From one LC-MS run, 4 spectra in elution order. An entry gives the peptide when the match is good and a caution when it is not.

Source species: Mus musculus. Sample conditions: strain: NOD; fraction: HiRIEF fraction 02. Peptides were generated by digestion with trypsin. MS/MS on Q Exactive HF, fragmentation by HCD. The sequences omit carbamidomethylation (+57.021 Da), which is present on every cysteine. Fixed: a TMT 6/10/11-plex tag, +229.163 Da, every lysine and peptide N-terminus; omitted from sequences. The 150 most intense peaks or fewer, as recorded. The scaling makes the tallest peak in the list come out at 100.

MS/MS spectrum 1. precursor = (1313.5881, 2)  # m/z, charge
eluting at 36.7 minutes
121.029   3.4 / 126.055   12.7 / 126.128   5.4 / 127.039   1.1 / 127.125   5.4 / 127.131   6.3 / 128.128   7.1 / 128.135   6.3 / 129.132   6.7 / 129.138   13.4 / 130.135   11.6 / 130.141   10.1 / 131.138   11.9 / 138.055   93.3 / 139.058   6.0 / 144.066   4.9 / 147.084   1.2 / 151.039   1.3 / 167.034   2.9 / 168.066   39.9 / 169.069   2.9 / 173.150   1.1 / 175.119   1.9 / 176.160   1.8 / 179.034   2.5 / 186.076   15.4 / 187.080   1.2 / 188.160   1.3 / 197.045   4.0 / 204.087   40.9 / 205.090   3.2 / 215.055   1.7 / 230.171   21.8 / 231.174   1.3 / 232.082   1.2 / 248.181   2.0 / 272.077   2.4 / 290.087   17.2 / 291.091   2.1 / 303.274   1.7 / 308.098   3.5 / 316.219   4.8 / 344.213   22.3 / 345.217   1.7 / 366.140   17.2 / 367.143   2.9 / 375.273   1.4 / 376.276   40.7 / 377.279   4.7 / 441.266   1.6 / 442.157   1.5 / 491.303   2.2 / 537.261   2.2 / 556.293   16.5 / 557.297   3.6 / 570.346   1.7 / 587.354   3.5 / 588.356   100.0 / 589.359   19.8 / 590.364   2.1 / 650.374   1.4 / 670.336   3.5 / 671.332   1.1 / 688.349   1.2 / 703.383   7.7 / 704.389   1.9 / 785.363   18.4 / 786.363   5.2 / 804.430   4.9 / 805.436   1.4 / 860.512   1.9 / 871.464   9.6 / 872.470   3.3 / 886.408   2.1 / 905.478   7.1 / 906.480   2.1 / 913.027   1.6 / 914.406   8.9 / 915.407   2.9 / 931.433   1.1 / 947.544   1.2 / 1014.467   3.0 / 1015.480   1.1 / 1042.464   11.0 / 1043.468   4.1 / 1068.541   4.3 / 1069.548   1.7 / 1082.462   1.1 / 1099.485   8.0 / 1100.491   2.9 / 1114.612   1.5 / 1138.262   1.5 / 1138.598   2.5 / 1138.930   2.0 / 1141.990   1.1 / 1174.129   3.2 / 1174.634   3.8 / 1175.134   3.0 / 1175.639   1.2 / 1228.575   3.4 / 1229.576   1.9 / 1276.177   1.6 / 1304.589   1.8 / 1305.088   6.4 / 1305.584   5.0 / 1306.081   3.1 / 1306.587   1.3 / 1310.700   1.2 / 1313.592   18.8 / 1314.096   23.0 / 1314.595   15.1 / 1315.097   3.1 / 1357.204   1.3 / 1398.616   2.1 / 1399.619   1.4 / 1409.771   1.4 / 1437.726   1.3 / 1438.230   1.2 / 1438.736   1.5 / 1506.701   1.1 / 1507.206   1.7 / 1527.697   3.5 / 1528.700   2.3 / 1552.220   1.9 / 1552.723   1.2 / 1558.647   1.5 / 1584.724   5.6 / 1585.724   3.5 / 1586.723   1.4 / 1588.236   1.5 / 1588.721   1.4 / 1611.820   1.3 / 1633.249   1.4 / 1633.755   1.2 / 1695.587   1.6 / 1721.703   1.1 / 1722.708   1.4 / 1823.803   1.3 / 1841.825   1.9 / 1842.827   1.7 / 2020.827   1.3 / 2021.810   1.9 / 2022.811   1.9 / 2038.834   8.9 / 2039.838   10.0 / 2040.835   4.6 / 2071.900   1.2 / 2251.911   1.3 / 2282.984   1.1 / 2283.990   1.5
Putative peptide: NPDNDEQGPW(+15.99)CYTTDPDK, probability 60%; or NPDNDEQGP(+15.99)WCYTTDPDK, probability 10%; or anything else, probability 30%
Too few site-determining ions to place the modification firmly.
Peaks accounted for for the leading candidate: {"376.276": "y1 +K", "491.303": "y2 +D", "588.356": "y3 +P", "703.383": "y4 +D", "804.430": "y5 +T", "905.478": "y6 +T", "1068.541": "y7 +Y", "1228.575": "y8 +C", "1527.697": "y10 +PW(+15.99)", "1584.724": "y11 +G", "1841.825": "y13 +EQ", "2282.984": "y17", "1141.990": "y17++", "344.213": "b1 +N", "441.266": "b2 +P", "556.293": "b3 +D", "670.336": "b4 +N", "785.363": "b5 +D", "914.406": "b6 +E", "1042.464": "b7 +Q", "1099.485": "b8 +G", "1398.616": "b10 +PW(+15.99)", "1558.647": "b11 +C", "1721.703": "b12 +Y", "2038.834": "b15 +TTD", "570.346": "y3-H2O", "1823.803": "y13-H2O", "1082.462": "b8-NH3", "2020.827": "b15-H2O", "2021.810": "b15-NH3", "316.219": "a1", "886.408": "a6", "1014.467": "a7", "1304.589": "p-H2O++", "1305.088": "p-NH3++", "1313.592": "p++", "442.157": "internal-PDND", "230.171": "tag ion", "126.128": "reporter", "127.125": "reporter", "127.131": "reporter", "128.128": "reporter", "128.135": "reporter", "129.132": "reporter", "129.138": "reporter", "130.135": "reporter", "130.141": "reporter", "131.138": "reporter", "231.174": "tag ion isotope", "345.217": "b1 isotope", "377.279": "y1 isotope", "557.297": "b3 isotope", "589.359": "y3 isotope", "590.364": "y3 2nd isotope", "704.389": "y4 isotope", "786.363": "b5 isotope", "805.436": "y5 isotope", "906.480": "y6 isotope", "915.407": "b6 isotope", "1043.468": "b7 isotope", "1069.548": "y7 isotope", "1100.491": "b8 isotope", "1229.576": "y8 isotope", "1305.584": "p-NH3++ isotope", "1306.081": "p-NH3++ 2nd isotope", "1306.587": "p-NH3++ 3rd isotope", "1314.096": "p++ isotope", "1314.595": "p++ 2nd isotope", "1315.097": "p++ 3rd isotope", "1399.619": "b10 isotope", "1528.700": "y10 isotope", "1585.724": "y11 isotope", "1586.723": "y11 2nd isotope", "1722.708": "b12 isotope", "1842.827": "y13 isotope", "2022.811": "b15-NH3 isotope", "2039.838": "b15 isotope", "2040.835": "b15 2nd isotope", "2283.990": "y17 isotope"}

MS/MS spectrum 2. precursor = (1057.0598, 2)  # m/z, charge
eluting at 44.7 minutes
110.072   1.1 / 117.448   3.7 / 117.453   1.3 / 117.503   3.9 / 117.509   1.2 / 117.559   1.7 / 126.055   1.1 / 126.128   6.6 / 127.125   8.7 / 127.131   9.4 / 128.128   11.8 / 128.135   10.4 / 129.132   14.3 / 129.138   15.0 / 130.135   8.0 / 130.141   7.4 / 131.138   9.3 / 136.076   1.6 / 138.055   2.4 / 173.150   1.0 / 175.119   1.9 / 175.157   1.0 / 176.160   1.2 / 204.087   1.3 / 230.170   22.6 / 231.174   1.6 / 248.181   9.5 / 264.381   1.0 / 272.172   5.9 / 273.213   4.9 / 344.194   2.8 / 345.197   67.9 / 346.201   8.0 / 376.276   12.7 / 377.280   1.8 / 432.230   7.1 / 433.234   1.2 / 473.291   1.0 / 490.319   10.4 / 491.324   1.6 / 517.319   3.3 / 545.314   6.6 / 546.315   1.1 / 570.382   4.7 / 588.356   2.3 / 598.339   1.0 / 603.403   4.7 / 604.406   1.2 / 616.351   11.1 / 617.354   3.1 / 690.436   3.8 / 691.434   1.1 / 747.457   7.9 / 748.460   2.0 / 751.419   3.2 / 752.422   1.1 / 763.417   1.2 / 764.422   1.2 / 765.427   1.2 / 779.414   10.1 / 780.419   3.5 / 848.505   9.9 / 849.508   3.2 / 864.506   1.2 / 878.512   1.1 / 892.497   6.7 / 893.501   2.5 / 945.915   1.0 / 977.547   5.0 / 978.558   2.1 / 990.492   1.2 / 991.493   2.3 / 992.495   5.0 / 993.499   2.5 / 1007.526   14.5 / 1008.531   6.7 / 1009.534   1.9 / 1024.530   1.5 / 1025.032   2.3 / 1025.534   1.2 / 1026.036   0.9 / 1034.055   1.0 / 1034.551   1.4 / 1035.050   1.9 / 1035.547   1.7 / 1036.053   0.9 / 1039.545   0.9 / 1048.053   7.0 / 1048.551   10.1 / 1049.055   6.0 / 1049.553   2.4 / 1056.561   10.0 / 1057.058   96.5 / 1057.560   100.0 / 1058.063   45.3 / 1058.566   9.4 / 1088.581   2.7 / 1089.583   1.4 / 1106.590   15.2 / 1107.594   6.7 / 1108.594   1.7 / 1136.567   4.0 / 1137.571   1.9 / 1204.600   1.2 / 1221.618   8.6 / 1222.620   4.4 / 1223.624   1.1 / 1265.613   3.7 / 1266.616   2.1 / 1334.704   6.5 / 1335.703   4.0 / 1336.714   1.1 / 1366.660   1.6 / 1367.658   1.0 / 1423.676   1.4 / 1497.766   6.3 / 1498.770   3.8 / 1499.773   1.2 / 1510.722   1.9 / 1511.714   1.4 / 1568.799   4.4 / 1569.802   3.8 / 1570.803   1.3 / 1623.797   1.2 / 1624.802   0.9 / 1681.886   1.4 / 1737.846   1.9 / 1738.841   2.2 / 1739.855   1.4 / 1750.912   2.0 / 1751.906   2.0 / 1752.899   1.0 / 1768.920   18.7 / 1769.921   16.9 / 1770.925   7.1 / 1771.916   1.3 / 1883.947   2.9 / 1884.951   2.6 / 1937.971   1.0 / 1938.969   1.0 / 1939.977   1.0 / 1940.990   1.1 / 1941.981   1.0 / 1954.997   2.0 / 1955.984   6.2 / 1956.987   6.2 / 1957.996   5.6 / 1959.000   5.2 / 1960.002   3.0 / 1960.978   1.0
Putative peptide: N(+0.98)SIAYLDEETGSLNK, probability 99%
Error: +2.8 ppm
Order not shown by the fragments: none
Peaks accounted for: {"376.276": "y1 +K", "490.319": "y2 +N", "603.403": "y3 +L", "690.436": "y4 +S", "747.457": "y5 +G", "848.505": "y6 +T", "977.547": "y7 +E", "1106.590": "y8 +E", "1221.618": "y9 +D", "1334.704": "y10 +L", "1497.766": "y11 +Y", "1568.799": "y12 +A", "1681.886": "y13 +I", "1768.920": "y14 +S", "345.197": "b1 +N(+0.98)", "432.230": "b2 +S", "545.314": "b3 +I", "616.351": "b4 +A", "779.414": "b5 +Y", "892.497": "b6 +L", "1007.526": "b7 +D", "1136.567": "b8 +E", "1265.613": "b9 +E", "1366.660": "b10 +T", "1423.676": "b11 +G", "1510.722": "b12 +S", "1623.797": "b13 +L", "1737.846": "b14 +N", "473.291": "y2-NH3", "1088.581": "y8-H2O", "1204.600": "y9-NH3", "1750.912": "y14-H2O", "598.339": "b4-H2O", "990.492": "b7-NH3", "517.319": "a3", "588.356": "a4", "751.419": "a5", "864.506": "a6", "1048.053": "p-H2O++", "1048.551": "p-NH3++", "1057.058": "p++", "136.076": "imm Y", "230.170": "tag ion", "126.128": "reporter", "127.125": "reporter", "127.131": "reporter", "128.128": "reporter", "128.135": "reporter", "129.132": "reporter", "129.138": "reporter", "130.135": "reporter", "130.141": "reporter", "131.138": "reporter", "231.174": "tag ion isotope", "346.201": "b1 isotope", "377.280": "y1 isotope", "433.234": "b2 isotope", "491.324": "y2 isotope", "546.315": "b3 isotope", "604.406": "y3 isotope", "617.354": "b4 isotope", "691.434": "y4 isotope", "748.460": "y5 isotope", "752.422": "a5 isotope", "780.419": "b5 isotope", "849.508": "y6 isotope", "893.501": "b6 isotope", "978.558": "y7 isotope", "1008.531": "b7 isotope", "1009.534": "b7 2nd isotope", "1049.055": "p-NH3++ isotope", "1049.553": "p-NH3++ 2nd isotope", "1057.560": "p++ isotope", "1058.063": "p++ 2nd isotope", "1058.566": "p++ 3rd isotope", "1089.583": "y8-H2O isotope", "1107.594": "y8 isotope", "1108.594": "y8 2nd isotope", "1137.571": "b8 isotope", "1222.620": "y9 isotope", "1223.624": "y9 2nd isotope", "1266.616": "b9 isotope", "1335.703": "y10 isotope", "1336.714": "y10 2nd isotope", "1367.658": "b10 isotope", "1498.770": "y11 isotope", "1499.773": "y11 2nd isotope", "1511.714": "b12 isotope", "1569.802": "y12 isotope", "1570.803": "y12 2nd isotope", "1624.802": "b13 isotope", "1738.841": "b14 isotope", "1739.855": "b14 2nd isotope", "1751.906": "y14-H2O isotope", "1752.899": "y14-H2O 2nd isotope", "1769.921": "y14 isotope", "1770.925": "y14 2nd isotope", "1771.916": "y14 3rd isotope"}

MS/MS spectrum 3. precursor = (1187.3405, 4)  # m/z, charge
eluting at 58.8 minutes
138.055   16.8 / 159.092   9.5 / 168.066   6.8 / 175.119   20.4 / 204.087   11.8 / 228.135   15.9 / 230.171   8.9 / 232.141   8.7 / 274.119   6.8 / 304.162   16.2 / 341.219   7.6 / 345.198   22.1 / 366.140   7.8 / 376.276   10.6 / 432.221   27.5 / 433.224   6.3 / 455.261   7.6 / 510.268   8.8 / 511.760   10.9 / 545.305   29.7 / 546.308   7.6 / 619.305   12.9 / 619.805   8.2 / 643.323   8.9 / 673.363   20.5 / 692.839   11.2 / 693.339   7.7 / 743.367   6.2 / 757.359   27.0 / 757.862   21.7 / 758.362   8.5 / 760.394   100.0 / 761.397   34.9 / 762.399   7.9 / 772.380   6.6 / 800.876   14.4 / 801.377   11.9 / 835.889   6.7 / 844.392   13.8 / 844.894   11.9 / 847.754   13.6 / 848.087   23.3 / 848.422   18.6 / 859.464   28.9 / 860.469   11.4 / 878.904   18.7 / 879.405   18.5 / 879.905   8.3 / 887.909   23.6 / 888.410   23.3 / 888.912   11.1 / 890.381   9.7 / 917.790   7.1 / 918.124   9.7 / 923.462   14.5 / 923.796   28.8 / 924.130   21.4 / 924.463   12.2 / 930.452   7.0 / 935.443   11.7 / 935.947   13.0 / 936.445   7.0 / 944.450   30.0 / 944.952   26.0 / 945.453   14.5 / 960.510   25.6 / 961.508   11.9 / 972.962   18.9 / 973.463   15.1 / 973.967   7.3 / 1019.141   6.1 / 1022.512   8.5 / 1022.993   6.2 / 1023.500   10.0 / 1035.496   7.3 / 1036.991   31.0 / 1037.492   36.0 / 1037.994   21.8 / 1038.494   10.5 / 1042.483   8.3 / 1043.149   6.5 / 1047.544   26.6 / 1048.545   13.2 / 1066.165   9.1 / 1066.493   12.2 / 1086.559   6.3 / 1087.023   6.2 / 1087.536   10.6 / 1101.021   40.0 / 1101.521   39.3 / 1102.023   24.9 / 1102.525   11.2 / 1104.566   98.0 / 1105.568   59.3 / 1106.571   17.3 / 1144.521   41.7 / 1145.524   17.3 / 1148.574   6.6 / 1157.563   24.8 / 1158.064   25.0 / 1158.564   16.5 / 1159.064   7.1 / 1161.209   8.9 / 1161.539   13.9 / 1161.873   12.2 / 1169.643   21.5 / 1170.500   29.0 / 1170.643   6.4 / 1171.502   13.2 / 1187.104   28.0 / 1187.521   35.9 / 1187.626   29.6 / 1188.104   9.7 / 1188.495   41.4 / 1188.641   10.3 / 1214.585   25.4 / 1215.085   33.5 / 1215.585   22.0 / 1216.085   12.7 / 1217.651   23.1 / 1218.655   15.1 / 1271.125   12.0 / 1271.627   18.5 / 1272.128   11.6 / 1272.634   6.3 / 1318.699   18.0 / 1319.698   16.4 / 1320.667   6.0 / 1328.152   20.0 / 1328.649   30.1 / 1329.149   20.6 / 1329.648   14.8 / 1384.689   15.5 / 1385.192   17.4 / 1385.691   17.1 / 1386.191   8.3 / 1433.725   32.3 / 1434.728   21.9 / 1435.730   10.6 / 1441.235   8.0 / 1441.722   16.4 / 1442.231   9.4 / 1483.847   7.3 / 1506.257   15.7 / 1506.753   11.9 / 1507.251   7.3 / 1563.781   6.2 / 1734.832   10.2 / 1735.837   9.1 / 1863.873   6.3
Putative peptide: DSGRDYVSQFESSSLGQQLNLNLLEN(+0.98)WDTLGSTVSQLQER as its M+2 isotope, probability 85%; or anything else, probability 15%
Order not shown by the fragments: S2-V7, S8-Q9, N26-W27, V34-S35
Peaks accounted for: {"175.119": "y1 +R", "304.162": "y2 +E", "432.221": "y3 +Q", "545.305": "y4 +L", "673.363": "y5 +Q", "859.464": "y7 +VS", "960.510": "y8 +T", "1047.544": "y9 +S", "1104.566": "y10 +G", "1217.651": "y11 +L", "1318.699": "y12 +T", "1433.725": "y13 +D", "1734.832": "y15 +N(+0.98)W", "1863.873": "y16 +E", "345.198": "b1 +D", "1022.512": "b7", "511.760": "b7++", "619.305": "b9++ +SQ", "692.839": "b10++ +F", "757.359": "b11++ +E", "800.876": "b12++ +S", "844.392": "b13++ +S", "887.909": "b14++ +S", "944.450": "b15++ +L", "972.962": "b16++ +G", "1036.991": "b17++ +Q", "1101.021": "b18++ +Q", "1157.563": "b19++ +L", "1214.585": "b20++ +N", "1271.125": "b21++ +L", "1328.152": "b22++ +N", "1441.235": "b24++ +LL", "1086.559": "y10-H2O", "1087.536": "y10-NH3", "1563.781": "y28-H2O++", "878.904": "b14-H2O++", "935.443": "b15-H2O++", "228.135": "internal-LN", "341.219": "internal-LNL", "455.261": "internal-LNLN", "159.092": "imm W", "230.171": "tag ion", "433.224": "y3 isotope", "546.308": "y4 isotope", "619.805": "b9++ isotope", "693.339": "b10++ isotope", "757.862": "b11++ isotope", "758.362": "b11++ 2nd isotope", "801.377": "b12++ isotope", "844.894": "b13++ isotope", "860.469": "y7 isotope", "879.405": "b14-H2O++ isotope", "879.905": "b14-H2O++ 2nd isotope", "888.410": "b14++ isotope", "888.912": "b14++ 2nd isotope", "935.947": "b15-H2O++ isotope", "936.445": "b15-H2O++ 2nd isotope", "944.952": "b15++ isotope", "945.453": "b15++ 2nd isotope", "961.508": "y8 isotope", "973.463": "b16++ isotope", "973.967": "b16++ 2nd isotope", "1037.492": "b17++ isotope", "1037.994": "b17++ 2nd isotope", "1038.494": "b17++ 3rd isotope", "1048.545": "y9 isotope", "1101.521": "b18++ isotope", "1102.023": "b18++ 2nd isotope", "1102.525": "b18++ 3rd isotope", "1105.568": "y10 isotope", "1106.571": "y10 2nd isotope", "1158.064": "b19++ isotope", "1158.564": "b19++ 2nd isotope", "1159.064": "b19++ 3rd isotope", "1215.085": "b20++ isotope", "1215.585": "b20++ 2nd isotope", "1216.085": "b20++ 3rd isotope", "1218.655": "y11 isotope", "1271.627": "b21++ isotope", "1272.128": "b21++ 2nd isotope", "1272.634": "b21++ 3rd isotope", "1319.698": "y12 isotope", "1328.649": "b22++ isotope", "1329.149": "b22++ 2nd isotope", "1329.648": "b22++ 3rd isotope", "1434.728": "y13 isotope", "1435.730": "y13 2nd isotope", "1735.837": "y15 isotope"}

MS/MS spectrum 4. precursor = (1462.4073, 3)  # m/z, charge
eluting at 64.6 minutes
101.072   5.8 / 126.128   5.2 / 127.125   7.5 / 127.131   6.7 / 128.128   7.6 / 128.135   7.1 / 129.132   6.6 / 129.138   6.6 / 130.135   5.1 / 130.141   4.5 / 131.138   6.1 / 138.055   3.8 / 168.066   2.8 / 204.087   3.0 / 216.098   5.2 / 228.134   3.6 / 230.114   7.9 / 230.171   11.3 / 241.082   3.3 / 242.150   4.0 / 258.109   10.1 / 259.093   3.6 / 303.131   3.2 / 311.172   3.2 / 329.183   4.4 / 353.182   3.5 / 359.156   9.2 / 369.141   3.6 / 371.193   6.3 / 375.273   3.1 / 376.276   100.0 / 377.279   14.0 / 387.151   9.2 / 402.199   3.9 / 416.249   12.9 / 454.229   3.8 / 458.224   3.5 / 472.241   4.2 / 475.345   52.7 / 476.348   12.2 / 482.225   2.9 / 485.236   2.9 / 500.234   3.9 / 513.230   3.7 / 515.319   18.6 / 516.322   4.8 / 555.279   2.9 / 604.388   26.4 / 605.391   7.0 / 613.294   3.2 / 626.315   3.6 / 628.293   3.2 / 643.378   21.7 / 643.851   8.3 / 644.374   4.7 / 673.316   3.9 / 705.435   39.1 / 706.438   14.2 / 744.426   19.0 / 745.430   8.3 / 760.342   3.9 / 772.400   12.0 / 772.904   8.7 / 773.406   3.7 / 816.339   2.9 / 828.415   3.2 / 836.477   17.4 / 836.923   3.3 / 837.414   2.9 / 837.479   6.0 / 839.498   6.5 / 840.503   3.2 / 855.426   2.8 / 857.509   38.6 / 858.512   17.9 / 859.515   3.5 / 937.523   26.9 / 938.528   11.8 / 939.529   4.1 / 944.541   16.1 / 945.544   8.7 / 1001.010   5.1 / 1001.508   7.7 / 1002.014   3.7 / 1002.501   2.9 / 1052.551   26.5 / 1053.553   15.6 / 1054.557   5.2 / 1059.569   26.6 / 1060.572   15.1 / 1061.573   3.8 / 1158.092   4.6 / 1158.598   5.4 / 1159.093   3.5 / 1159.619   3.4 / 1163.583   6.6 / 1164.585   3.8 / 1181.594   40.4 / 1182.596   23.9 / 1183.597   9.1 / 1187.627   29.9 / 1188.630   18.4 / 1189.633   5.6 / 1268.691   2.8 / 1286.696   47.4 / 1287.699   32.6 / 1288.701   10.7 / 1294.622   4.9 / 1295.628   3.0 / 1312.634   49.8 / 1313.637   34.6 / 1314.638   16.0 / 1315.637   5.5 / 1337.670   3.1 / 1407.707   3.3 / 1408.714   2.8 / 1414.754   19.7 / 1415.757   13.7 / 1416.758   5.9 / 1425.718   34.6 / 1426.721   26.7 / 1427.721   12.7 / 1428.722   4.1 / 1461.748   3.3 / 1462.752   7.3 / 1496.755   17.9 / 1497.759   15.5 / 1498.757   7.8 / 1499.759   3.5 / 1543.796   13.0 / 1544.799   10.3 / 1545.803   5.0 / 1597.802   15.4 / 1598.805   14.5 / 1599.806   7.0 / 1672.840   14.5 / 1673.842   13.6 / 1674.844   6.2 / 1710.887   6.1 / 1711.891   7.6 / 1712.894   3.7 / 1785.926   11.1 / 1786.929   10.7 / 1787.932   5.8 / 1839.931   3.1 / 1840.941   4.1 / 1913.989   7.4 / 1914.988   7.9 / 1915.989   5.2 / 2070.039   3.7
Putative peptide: WVQTLSDQVQEELQSSQVTQELTALMEDTMTEVK as its M+2 isotope, probability 95%
Order not shown by the fragments: S15-Q20
Peaks accounted for: {"376.276": "y1 +K", "475.345": "y2 +V", "604.388": "y3 +E", "705.435": "y4 +T", "836.477": "y5 +M", "937.523": "y6 +T", "1052.551": "y7 +D", "1181.594": "y8 +E", "1312.634": "y9 +M", "1425.718": "y10 +L", "1496.755": "y11 +A", "1597.802": "y12 +T", "1710.887": "y13 +L", "1839.931": "y14 +E", "416.249": "b1 +W", "515.319": "b2 +V", "643.378": "b3 +Q", "744.426": "b4 +T", "857.509": "b5 +L", "944.541": "b6 +S", "1059.569": "b7 +D", "1187.627": "b8 +Q", "1286.696": "b9 +V", "1414.754": "b10 +Q", "1543.796": "b11 +E", "1672.840": "b12 +E", "1785.926": "b13 +L", "1913.989": "b14 +Q", "1163.583": "y8-H2O", "1294.622": "y9-H2O", "1407.707": "y10-H2O", "839.498": "b5-H2O", "1268.691": "b9-H2O", "1461.748": "p+++", "216.098": "internal-QS", "228.134": "internal-VQ", "230.114": "internal-QT", "241.082": "internal-EE-H2O", "242.150": "internal-LQ", "258.109": "internal-QE", "259.093": "internal-EE", "303.131": "internal-QSS", "311.172": "internal-VQT-H2O", "329.183": "internal-VQT", "353.182": "internal-ELQ-H2O", "359.156": "internal-TQE", "369.141": "internal-QEE-H2O", "371.193": "internal-ELQ", "387.151": "internal-QEE", "402.199": "internal-SSQV", "458.224": "internal-ELQS", "472.241": "internal-TQEL", "485.236": "internal-QVQE", "500.234": "internal-QEEL", "101.072": "imm Q", "230.171": "tag ion", "126.128": "reporter", "127.125": "reporter", "127.131": "reporter", "128.128": "reporter", "128.135": "reporter", "129.132": "reporter", "129.138": "reporter", "130.135": "reporter", "130.141": "reporter", "131.138": "reporter", "377.279": "y1 isotope", "476.348": "y2 isotope", "516.322": "b2 isotope", "605.391": "y3 isotope", "706.438": "y4 isotope", "745.430": "b4 isotope", "837.479": "y5 isotope", "840.503": "b5-H2O isotope", "858.512": "b5 isotope", "859.515": "b5 2nd isotope", "938.528": "y6 isotope", "939.529": "y6 2nd isotope", "945.544": "b6 isotope", "1053.553": "y7 isotope", "1054.557": "y7 2nd isotope", "1060.572": "b7 isotope", "1061.573": "b7 2nd isotope", "1164.585": "y8-H2O isotope", "1182.596": "y8 isotope", "1183.597": "y8 2nd isotope", "1188.630": "b8 isotope", "1189.633": "b8 2nd isotope", "1287.699": "b9 isotope", "1288.701": "b9 2nd isotope", "1295.628": "y9-H2O isotope", "1313.637": "y9 isotope", "1314.638": "y9 2nd isotope", "1315.637": "y9 3rd isotope", "1408.714": "y10-H2O isotope", "1415.757": "b10 isotope", "1416.758": "b10 2nd isotope", "1426.721": "y10 isotope", "1427.721": "y10 2nd isotope", "1428.722": "y10 3rd isotope", "1497.759": "y11 isotope", "1498.757": "y11 2nd isotope", "1499.759": "y11 3rd isotope", "1544.799": "b11 isotope", "1545.803": "b11 2nd isotope", "1598.805": "y12 isotope", "1599.806": "y12 2nd isotope", "1673.842": "b12 isotope", "1674.844": "b12 2nd isotope", "1711.891": "y13 isotope", "1712.894": "y13 2nd isotope", "1786.929": "b13 isotope", "1787.932": "b13 2nd isotope", "1840.941": "y14 isotope", "1914.988": "b14 isotope", "1915.989": "b14 2nd isotope"}